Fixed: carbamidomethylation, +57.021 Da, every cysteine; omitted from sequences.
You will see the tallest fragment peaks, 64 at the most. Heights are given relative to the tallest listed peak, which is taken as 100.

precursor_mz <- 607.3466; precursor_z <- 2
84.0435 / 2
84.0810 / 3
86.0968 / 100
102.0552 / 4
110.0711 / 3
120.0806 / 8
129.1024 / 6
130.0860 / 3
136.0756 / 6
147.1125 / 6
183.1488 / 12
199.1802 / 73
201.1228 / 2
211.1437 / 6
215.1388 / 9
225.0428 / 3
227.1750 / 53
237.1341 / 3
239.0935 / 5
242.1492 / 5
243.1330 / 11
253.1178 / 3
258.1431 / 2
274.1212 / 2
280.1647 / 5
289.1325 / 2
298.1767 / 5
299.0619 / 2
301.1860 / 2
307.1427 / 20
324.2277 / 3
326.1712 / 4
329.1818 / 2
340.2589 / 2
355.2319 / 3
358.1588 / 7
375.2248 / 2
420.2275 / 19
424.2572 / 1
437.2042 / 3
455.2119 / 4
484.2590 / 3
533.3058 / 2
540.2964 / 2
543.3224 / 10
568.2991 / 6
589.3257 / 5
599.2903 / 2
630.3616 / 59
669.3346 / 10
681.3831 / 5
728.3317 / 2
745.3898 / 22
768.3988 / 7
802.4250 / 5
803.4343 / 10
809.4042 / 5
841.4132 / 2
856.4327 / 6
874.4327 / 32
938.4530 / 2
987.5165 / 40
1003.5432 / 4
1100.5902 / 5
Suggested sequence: LLIEDPILCK [firm, 99%]
Calculated mass: 1212.6788 Da
Share of listed intensity explained: 79%
Cleavages seen: 9 of 9
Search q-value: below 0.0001
Source protein: Armadillo-like helical domain-containing protein (SMACR_08114, A0A8S8ZCU3)
Protein positions: 404-413
Species: Sordaria macrospora
Stretches of unproven order: none
Peak annotations: y1 +K at 147.1125, y2 +C at 307.1427, y3 +L at 420.2275, y4 +I at 533.3058, y5 +P at 630.3616, y6 +D at 745.3898, y7 +E at 874.4327, y8 +I at 987.5165, y9 +L at 1100.5902, b2 +LL at 227.1750, b3 +I at 340.2589, b6 +EDP at 681.3831, y1-H2O at 129.1024, y1-NH3 at 130.0860, y2-H2O at 289.1325, a2 at 199.1802, PI-CO internal at 183.1488, PI internal at 211.1437, IE-CO internal at 215.1388, IE internal at 243.1330, LC internal at 274.1212, PIL internal at 324.2277, DPI internal at 326.1712, IED internal at 358.1588, IEDP internal at 455.2119, PILC internal at 484.2590, imm. E-H2O at 84.0435, imm. K-NH3 at 84.0810, imm. L/I at 86.0968, imm. E at 102.0552
Likely interfering peptide: HVVFGEVLEGYDVVEK, charge 3, m/z 606.98; its peaks: b2 at 237.1341, y3 at 375.2248, b6 at 669.3346, b7 at 768.3988, y7 at 809.4042

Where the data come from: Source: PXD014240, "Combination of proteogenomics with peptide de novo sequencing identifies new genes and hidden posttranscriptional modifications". Organism(s): Sordaria macrospora. Sample details: strain: R19027 (wild type); genotype: wild type; genome: PRJNA391581; material: mycelium; time: 7 days; medium: BMM liquid medium; method: trypsin digestion, pH 8. Proteins were digested with trypsin.